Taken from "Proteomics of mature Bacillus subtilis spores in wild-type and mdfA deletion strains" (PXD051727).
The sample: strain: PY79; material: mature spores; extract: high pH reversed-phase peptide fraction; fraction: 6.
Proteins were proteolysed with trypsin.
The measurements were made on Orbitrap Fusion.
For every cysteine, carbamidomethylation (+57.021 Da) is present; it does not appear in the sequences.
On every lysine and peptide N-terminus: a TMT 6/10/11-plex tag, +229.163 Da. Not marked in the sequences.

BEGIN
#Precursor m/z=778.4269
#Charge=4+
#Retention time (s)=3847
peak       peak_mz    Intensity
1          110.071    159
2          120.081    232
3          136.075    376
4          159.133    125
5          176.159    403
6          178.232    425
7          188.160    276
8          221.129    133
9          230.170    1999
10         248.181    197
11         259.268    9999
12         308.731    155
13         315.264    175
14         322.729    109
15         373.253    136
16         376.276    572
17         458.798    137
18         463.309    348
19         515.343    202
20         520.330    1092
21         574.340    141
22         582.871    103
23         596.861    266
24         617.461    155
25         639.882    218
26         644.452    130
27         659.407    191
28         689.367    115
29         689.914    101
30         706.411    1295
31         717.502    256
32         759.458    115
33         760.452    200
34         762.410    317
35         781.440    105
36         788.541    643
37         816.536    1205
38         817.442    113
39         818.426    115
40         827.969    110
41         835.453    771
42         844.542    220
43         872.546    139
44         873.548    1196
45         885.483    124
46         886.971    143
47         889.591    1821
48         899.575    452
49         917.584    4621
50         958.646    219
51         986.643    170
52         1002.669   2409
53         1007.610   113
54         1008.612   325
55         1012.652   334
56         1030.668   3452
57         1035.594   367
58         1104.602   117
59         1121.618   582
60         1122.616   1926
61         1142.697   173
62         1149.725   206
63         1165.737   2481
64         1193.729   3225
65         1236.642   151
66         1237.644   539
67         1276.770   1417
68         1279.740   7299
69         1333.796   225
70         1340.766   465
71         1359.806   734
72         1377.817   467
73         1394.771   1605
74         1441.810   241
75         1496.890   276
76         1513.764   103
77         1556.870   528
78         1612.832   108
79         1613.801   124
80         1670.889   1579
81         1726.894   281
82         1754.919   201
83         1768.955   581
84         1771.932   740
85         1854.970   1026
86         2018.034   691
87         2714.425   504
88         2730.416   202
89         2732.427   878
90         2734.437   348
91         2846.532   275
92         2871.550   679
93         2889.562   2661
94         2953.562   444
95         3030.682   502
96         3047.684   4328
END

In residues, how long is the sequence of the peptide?
It has 19 residues.

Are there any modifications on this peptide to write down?
Yes, the peptide is modified: oxidation on M8.

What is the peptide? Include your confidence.
GKTATIYM[Oxidation]TFENSKEWGSK - 99%

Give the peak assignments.
120.081,F immonium
136.075,Y immonium
230.170,whole tag
322.729,b2^2
373.253,b3^2
376.276,y1
463.309,y2
520.330,y3
574.340,int SKE
596.861,y6^2
644.452,b2
706.411,y4
717.502,a3
788.541,a4
816.536,b4
817.442,y5-H2O
818.426,y5-NH3
835.453,y5
889.591,a5
899.575,b5-H2O
917.584,b5
1002.669,a6
1012.652,b6-H2O
1030.668,b6
1165.737,a7
1193.729,b7
1276.770,b8-CH4SO
1279.740,y7
1340.766,b8
1377.817,b9-CH4SO
1441.810,b9

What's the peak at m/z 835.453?
The ion y5 gives the peak at m/z 835.453; it corresponds to the last 5 residues (EWGSK), charge 1+.

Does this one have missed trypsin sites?
2 skipped, after K2 and K14.

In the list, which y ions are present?
y1, y2, y3, y4, y5, y6 and y7.